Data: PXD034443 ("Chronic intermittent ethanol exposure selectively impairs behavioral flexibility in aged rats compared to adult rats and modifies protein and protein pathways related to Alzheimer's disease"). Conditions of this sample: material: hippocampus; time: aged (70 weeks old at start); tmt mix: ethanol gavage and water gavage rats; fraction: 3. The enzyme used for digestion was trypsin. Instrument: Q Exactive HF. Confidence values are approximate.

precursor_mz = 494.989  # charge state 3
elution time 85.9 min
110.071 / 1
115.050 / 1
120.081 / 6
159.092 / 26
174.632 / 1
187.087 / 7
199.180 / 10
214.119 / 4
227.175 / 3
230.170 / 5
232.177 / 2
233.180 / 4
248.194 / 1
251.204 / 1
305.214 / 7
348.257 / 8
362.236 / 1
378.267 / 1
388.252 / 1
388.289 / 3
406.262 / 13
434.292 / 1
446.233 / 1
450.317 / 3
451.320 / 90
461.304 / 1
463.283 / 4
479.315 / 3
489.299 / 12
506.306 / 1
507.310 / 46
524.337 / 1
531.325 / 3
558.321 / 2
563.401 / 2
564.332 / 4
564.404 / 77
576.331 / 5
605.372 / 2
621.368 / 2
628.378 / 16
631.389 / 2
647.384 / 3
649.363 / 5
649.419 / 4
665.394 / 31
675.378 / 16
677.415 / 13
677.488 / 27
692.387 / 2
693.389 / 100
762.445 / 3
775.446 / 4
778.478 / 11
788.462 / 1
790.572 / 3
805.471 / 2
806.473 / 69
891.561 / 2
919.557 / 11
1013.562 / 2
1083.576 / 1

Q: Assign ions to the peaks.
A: {"W immonium": 159.092, "int LL-28": 199.180, "int LL": 227.175, "intact tag": 305.214, "a1": 378.267, "b1": 406.262, "y1-17": 434.292, "y1": 451.320, "a2": 479.315, "b2-18": 489.299, "b2": 507.310, "y2": 564.404, "a3": 665.394, "b3-18": 675.378, "y3": 677.488, "b3": 693.389, "a4": 778.478, "b4-18": 788.462, "y4": 790.572, "b4": 806.473, "a5": 891.561, "b5": 919.557}

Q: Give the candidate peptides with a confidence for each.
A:
- (+304.21)-TTWLLLK(+304.21) [99%]

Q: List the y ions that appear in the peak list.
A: y1, y2, y3 and y4.